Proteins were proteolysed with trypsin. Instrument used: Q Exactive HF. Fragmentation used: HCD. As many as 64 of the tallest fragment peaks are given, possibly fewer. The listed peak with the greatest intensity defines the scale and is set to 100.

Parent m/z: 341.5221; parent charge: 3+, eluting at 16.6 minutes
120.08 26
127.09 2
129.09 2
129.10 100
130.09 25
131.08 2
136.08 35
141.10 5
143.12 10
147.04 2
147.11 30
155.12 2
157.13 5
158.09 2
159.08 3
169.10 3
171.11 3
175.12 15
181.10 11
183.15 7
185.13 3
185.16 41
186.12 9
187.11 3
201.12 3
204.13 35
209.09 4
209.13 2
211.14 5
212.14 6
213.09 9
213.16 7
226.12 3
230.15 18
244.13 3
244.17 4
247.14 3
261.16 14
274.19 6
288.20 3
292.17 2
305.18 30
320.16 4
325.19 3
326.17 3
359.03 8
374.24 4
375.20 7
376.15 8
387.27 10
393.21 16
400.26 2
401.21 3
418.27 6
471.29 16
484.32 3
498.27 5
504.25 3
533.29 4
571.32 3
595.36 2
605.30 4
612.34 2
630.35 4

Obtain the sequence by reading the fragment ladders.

The precursor's neutral mass is 1021.544 Da, given m/z 341.5221 and charge 3+.

The y series goes from the C-terminus, and its starting value is water plus a proton (19.018):
y1 147.11: +128.09 = K
y2 204.13: +57.02 = G
y3 305.18: +101.05 = T
y4 418.27: +113.09 = L/I
y5 533.29: +115.02 = D
y6 630.35: +97.06 = P
Mass difference, last y ion to MH+: 392.20 = residues left unassigned

b series | from N-terminus | start H+ (1.007):
b2 230.15: +229.14 = a gap, perhaps K + T
b3 393.21: +163.06 = Y
b5 605.30: +212.09 = a gap, perhaps D + P

What the steps support is {229.14}YPDLTGK; they leave the rest open. L is written for L/I.

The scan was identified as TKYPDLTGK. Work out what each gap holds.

Gap 229.14 -> TK (229.143)
Whole peptide: calculated 1021.544 Da, measured 1021.544.

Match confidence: secure
Fragment matches: 147.11 [y1+]; 204.13 [y2+]; 305.18 [y3+]; 418.27 [y4+]; 533.29 [y5+]; 630.35 [y6+]; 230.15 [b2+]; 393.21 [b3+]; 605.30 [b5+]; 129.10 [y1-H2O+]; 130.09 [y1-NH3+]; 186.12 [y2-H2O+]; 187.11 [y2-NH3+]; 400.26 [y4-H2O+]; 201.12 [y4-NH3++]; 612.34 [y6-H2O+]; 212.14 [b2-H2O+]; 375.20 [b3-H2O+]; 401.21 [b7-H2O++]; 326.17 [int(PDL)]; 376.15 [int(YPD)]; 504.25 [int(KYPD)]; 136.08 [imm. Y]